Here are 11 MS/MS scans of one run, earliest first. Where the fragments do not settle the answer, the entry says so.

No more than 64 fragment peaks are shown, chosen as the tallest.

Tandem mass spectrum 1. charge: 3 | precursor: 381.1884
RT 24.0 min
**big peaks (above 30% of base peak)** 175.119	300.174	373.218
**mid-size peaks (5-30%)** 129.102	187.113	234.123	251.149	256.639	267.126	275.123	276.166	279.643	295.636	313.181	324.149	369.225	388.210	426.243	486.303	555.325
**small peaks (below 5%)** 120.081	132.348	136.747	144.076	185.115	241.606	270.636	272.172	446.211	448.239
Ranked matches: {"LHHTS[Phospho]LPTR": "highly likely, 95%", "LHHT[Phospho]SLPTR": "less likely, 5%"}
The fragments leave the site open.
Fragment ions under the best match:
175.119: y1
187.113: y3^2
251.149: b2
275.123: int. HH
276.166: y2
279.643: b5-H3PO4^2
373.218: y3
388.210: b3
446.211: y7^2
486.303: y4
555.325: y5-H3PO4

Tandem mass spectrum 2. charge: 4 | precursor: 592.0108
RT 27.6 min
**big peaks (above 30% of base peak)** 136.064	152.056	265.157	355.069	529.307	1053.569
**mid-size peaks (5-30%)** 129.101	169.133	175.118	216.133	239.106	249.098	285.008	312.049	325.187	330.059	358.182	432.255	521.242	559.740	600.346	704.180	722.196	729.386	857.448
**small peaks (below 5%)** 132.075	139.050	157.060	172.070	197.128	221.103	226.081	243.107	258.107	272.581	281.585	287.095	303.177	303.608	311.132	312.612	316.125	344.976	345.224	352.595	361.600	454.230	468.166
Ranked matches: {"HT[Phospho]SC[Carbamidomethyl]SSAGNDSKPVQEAPSVAR": "about even, 50%", "HTS[Phospho]C[Carbamidomethyl]SSAGNDSKPVQEAPSVAR": "less likely, 20%", "HTSC[Carbamidomethyl]SS[Phospho]AGNDSKPVQEAPSVAR": "less likely, 5%", "HTSC[Carbamidomethyl]S[Phospho]SAGNDSKPVQEAPSVAR": "less likely, 5%"}
The fragments leave the site open.
Fragment ions under the best match:
169.133: int. PV-CO
172.070: int. GN
175.118: y1
197.128: int. PV
216.133: int. SK
221.103: b2-H3PO4
243.107: int. AGN
258.107: int. QE
265.157: y5^2
287.095: int. GND
325.187: int. PVQ
345.224: y3
361.600: b6-H2O^2
432.255: y4
454.230: int. PVQE
468.166: b4-H3PO4
529.307: y5
600.346: y6
722.196: b6-H2O
729.386: y7
857.448: y8
1053.569: y10

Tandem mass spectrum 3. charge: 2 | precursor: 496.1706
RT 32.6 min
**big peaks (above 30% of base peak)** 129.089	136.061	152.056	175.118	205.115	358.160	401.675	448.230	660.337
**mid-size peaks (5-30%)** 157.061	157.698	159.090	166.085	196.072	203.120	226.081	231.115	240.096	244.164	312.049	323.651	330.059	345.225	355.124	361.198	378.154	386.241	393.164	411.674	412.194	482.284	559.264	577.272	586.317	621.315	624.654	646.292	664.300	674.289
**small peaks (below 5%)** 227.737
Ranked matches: {"S[Phospho]C[Carbamidomethyl]SESWR": "more likely than not, 65%", "SC[Carbamidomethyl]S[Phospho]ESWR": "less likely, 35%"}
The fragments leave the site open.
Fragment ions under the best match:
159.090: imm W
175.118: y1
323.651: y5-H2O^2
361.198: y2
448.230: y3
559.264: y4-H2O
577.272: y4
646.292: y5-H2O
664.300: y5

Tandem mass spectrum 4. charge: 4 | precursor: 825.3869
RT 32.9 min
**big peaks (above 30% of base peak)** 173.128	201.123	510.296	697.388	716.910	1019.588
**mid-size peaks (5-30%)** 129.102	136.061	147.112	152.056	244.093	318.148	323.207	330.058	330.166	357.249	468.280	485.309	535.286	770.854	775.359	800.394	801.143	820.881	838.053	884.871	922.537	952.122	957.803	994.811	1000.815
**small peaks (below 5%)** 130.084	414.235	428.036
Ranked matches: {"SLENETLNKEEDC[Carbamidomethyl]HS[Phospho]PTSKPPKPDQPLK": "more likely than not, 70%", "SLENET[Phospho]LNKEEDC[Carbamidomethyl]HSPTSKPPKPDQPLK": "less likely, 15%"}
The fragments leave the site open.
Fragment ions under the best match:
129.102: y1-H2O
130.084: y1-NH3
147.112: y1
173.128: a2
201.123: b2
244.093: int. EN
323.207: int. KPP
330.166: b3
357.249: y3
414.235: int. PTSK
468.280: y4-NH3
485.309: y4
510.296: y9^2
535.286: int. PPKPD
697.388: y6
716.910: y13^2
775.359: y26^4
820.881: parent-H2O^4
838.053: y21^3
884.871: b15-H3PO4^2
922.537: y8
1019.588: y9

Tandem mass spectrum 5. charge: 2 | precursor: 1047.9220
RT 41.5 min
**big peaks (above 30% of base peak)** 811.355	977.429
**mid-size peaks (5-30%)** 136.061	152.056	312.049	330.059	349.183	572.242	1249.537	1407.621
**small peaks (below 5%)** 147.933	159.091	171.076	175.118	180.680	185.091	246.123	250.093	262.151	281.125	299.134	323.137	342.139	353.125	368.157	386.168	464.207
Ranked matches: {"GGTTSWGTSGQPS[Phospho]PSYDSSR": "highly likely, 90%"}
Fragment ions:
159.091: imm W
175.118: y1
185.091: int. PS
262.151: y2
299.134: b4-H2O
349.183: y3
386.168: b5-H2O
464.207: y4
572.242: b6-H2O
811.355: y7
977.429: y9-H3PO4
1249.537: y12-H3PO4
1407.621: y14-H3PO4

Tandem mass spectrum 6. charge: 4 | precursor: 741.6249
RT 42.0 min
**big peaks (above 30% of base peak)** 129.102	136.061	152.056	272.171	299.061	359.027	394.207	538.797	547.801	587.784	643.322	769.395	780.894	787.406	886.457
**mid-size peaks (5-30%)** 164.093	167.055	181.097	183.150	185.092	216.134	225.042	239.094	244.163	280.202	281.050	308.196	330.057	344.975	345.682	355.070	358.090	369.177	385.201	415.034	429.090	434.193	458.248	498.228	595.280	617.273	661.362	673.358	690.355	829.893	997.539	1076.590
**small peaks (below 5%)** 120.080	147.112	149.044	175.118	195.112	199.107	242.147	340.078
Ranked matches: {"VSKPSQLQAHTPASQQT[Phospho]PPLPPYASPR": "more likely than not, 75%", "VSKPSQLQAHTPAS[Phospho]QQTPPLPPYASPR": "less likely, 10%"}
The fragments leave the site open.
Fragment ions under the best match:
175.118: y1
272.171: y2
308.196: int. PPL
345.682: y6^2
385.201: y7-H2O^2
394.207: y7^2
538.797: b10^2
547.801: y10^2
673.358: b13^2
690.355: y6
769.395: y7-H2O
787.406: y7
886.457: b17-H3PO4^2
997.539: y9
1076.590: b10

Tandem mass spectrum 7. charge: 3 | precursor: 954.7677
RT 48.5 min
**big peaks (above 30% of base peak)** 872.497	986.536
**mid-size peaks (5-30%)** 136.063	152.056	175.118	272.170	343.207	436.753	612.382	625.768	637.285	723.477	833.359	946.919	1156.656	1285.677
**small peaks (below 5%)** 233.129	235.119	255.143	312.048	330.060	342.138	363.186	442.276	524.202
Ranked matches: {"TGS[Phospho]GGPGNHPHGPDASAEGLNPYGLVAPR": "about even, 60%", "T[Phospho]GSGGPGNHPHGPDASAEGLNPYGLVAPR": "less likely, 25%", "TGSGGPGNHPHGPDAS[Phospho]AEGLNPYGLVAPR": "less likely, 5%"}
The fragments leave the site open.
Fragment ions under the best match:
175.118: y1
235.119: int. HP
255.143: y2-NH3
272.170: y2
342.138: b5-H3PO4
343.207: y3
436.753: y8^2
442.276: y4
612.382: y6
625.768: b14-H3PO4^2
833.359: b19-H3PO4^2
872.497: y8
946.919: b21-H3PO4^2
986.536: y9
1156.656: y11
1285.677: y12

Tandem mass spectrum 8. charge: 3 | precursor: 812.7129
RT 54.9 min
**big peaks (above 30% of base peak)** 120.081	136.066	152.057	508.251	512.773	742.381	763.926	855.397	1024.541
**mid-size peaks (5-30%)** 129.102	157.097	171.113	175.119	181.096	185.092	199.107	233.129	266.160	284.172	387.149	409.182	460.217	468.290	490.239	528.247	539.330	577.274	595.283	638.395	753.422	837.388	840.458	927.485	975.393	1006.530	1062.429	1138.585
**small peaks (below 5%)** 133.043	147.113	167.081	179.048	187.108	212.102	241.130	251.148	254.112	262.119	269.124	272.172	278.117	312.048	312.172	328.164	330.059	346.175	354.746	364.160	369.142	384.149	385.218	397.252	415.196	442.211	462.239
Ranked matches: {"GGPGS[Phospho]AVSPYPTFNPSSDVAALHK": "more likely than not, 70%", "GGPGSAVS[Phospho]PYPTFNPSSDVAALHK": "less likely, 25%"}
The fragments leave the site open.
Fragment ions under the best match:
120.081: imm F
129.102: y1-H2O
147.113: y1
157.097: int. SP-CO
167.081: int. SP-H2O
171.113: int. AV
181.096: int. PT-H2O
185.092: int. SP
187.108: int. VS
199.107: int. PT
212.102: b3
241.130: a4
251.148: int. LH
262.119: int. FN
266.160: y2-H2O
269.124: b4
284.172: y2
328.164: int. PTF-H2O
346.175: int. PTF
387.149: int. PSSD
397.252: y3
409.182: b6-H3PO4
460.217: int. PTFN
468.290: y4
508.251: b7-H3PO4
512.773: y10^2
539.330: y5
595.283: b8-H3PO4
638.395: y6
742.381: y14^2
753.422: y7
840.458: y8
855.397: b10-H3PO4
927.485: y9
1006.530: y10-H2O
1024.541: y10
1138.585: y11

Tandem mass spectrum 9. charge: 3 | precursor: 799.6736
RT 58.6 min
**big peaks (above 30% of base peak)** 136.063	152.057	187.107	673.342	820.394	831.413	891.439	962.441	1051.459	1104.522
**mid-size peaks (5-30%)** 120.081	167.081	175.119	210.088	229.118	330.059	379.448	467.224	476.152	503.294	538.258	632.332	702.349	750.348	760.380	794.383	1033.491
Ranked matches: {"S[Phospho]KSEQYDLDSLC[Carbamidomethyl]AGMEQSLR": "less likely, 35%", "SKSEQY[Phospho]DLDSLC[Carbamidomethyl]AGMEQSLR": "less likely, 25%", "SKS[Phospho]EQYDLDSLC[Carbamidomethyl]AGMEQSLR": "less likely, 25%", "SKSEQYDLDS[Phospho]LC[Carbamidomethyl]AGMEQSLR": "less likely, 5%"}
The fragments leave the site open.
Fragment ions under the best match:
175.119: y1
467.224: b8-H3PO4^2
503.294: y4
632.332: y5
820.394: y7
891.439: y8
1051.459: y9

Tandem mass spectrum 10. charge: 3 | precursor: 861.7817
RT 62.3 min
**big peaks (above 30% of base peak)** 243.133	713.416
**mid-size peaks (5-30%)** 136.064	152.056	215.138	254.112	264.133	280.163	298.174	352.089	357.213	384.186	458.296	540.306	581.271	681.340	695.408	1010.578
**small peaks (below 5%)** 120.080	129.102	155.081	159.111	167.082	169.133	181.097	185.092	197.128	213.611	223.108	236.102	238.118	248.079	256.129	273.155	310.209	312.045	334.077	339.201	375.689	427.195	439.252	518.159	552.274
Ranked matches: {"IEIPVTPTGQSVPSS[Phospho]PSIPGTPTLK": "more likely than not, 80%", "IEIPVTPTGQSVPS[Phospho]SPSIPGTPTLK": "less likely, 5%"}
The fragments leave the site open.
Fragment ions under the best match:
129.102: y1-H2O
155.081: int. PG
167.082: int. PS-H2O
169.133: int. PV-CO
185.092: int. PS
197.128: int. PV
215.138: a2
238.118: int. PTG-H2O
243.133: b2
256.129: int. PTG
280.163: int. PVT-H2O
298.174: int. PVT
310.209: int. IPV
334.077: int. PSS[Phospho]-H2O
352.089: int. PSS[Phospho]
357.213: y7^2
384.186: int. PTGQ
439.252: int. EIPV
458.296: y4
540.306: y11-H3PO4^2
681.340: y13^2
695.408: y7-H2O
713.416: y7
1010.578: y10

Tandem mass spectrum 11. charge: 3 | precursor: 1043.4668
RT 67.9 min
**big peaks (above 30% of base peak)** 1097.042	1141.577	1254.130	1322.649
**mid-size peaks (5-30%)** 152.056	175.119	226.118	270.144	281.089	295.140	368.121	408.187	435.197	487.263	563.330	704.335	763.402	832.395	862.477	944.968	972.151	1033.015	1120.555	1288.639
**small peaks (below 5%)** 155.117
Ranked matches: {"S[Phospho]LSSS[Phospho]PQAQPPRPAELSDEEVAELFQR": "more likely than not, 65%", "SLS[Phospho]SS[Phospho]PQAQPPRPAELSDEEVAELFQR": "less likely, 15%"}
The fragments leave the site open.
Fragment ions under the best match:
175.119: y1
226.118: int. PQ
270.144: b3-H3PO4
281.089: b2
368.121: b3
487.263: y8-H2O^2
563.330: y4
763.402: y6
862.477: y7
944.968: y16^2
1033.015: y18-H2O^2
1097.042: y19-H2O^2
1120.555: y9
1141.577: y20^2
1254.130: y22^2
1288.639: y23-H3PO4^2

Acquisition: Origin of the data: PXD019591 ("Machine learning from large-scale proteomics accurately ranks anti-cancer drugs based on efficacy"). Biological source: Homo sapiens. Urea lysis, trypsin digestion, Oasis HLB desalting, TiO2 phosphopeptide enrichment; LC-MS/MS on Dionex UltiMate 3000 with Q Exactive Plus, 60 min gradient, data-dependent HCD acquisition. Experimental condition: material: cancer cell line. Protease used: trypsin. The instrument used was Q Exactive Plus.